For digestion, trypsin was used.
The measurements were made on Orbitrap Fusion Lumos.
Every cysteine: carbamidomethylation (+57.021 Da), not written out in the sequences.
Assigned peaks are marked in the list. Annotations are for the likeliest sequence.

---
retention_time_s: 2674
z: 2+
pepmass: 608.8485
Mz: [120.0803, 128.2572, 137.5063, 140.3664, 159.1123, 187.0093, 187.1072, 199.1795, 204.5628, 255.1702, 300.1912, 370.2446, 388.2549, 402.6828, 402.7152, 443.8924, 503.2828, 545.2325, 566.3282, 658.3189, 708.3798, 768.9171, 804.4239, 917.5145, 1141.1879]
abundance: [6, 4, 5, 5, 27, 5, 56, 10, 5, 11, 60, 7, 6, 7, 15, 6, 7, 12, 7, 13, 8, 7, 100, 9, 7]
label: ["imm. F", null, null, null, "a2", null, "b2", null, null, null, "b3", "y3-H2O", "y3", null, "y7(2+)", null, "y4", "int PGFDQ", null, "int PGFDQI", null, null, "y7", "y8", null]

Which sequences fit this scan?
  SVLIPGFDQIK (prob. 0.99)

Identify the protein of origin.
Homoserine kinase (thrB, A5FGQ8), residues 233 to 243.

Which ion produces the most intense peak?
Peak m/z 804.4239 -> y7: the last 7 residues (PGFDQIK), charge 1+.

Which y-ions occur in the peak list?
y3, y4, y7 and y8.

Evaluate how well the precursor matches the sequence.
Using the theoretical m/z of 608.8504, one obtains an error of -3.2 ppm.